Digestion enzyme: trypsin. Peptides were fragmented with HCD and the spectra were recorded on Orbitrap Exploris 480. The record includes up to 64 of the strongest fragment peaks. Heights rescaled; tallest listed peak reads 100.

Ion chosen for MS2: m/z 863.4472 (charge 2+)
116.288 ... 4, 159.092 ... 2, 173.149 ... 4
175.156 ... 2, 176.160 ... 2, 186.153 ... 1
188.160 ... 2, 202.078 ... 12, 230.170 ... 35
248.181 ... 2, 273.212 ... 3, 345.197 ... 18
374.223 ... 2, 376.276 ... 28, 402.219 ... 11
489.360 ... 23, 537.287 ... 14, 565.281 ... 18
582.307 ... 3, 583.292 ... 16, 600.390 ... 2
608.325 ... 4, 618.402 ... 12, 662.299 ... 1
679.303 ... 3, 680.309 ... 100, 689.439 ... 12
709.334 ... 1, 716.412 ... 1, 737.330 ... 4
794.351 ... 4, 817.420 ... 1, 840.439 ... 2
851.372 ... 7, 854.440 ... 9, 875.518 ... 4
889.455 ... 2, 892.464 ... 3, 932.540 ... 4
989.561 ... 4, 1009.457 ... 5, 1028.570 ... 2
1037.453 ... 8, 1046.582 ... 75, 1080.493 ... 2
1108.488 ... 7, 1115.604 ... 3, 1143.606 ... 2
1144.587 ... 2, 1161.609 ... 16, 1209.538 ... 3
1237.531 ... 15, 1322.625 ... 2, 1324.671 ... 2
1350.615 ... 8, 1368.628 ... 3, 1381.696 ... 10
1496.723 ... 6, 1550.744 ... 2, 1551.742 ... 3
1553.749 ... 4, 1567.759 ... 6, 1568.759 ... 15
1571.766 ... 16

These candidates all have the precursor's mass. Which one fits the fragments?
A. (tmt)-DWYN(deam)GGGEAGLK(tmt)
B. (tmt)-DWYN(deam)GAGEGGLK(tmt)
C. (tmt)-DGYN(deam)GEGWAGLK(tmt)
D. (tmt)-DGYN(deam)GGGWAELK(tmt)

Answer D: (tmt)-DGYN(deam)GGGWAELK(tmt). Ion matches (b and y): 6 for A, 6 for B, 14 for C and 22 for D.

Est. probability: 99%
Annotated peaks: 159.092 = imm. W | 230.170 = tag ion | 345.197 = b1+ | 374.223 = a2+ | 376.276 = y1+ | 402.219 = b2+ | 489.360 = y2+ | 537.287 = a3+ | 565.281 = b3+ | 600.390 = y3-H2O+ | 618.402 = y3+ | 662.299 = b4-H2O+ | 680.309 = b4+ | 689.439 = y4+ | 709.334 = a5+ | 737.330 = b5+ | 794.351 = b6+ | 851.372 = b7+ | 854.440 = parent-H2O++ | 875.518 = y5+ | 932.540 = y6+ | 989.561 = y7+ | 1009.457 = a8+ | 1028.570 = y8-H2O+ | 1037.453 = b8+ | 1046.582 = y8+ | 1080.493 = a9+ | 1108.488 = b9+ | 1143.606 = y9-H2O+ | 1144.587 = y9-NH3+ | 1161.609 = y9+ | 1209.538 = a10+ | 1237.531 = b10+ | 1322.625 = a11+ | 1324.671 = y10+ | 1350.615 = b11+ | 1381.696 = y11+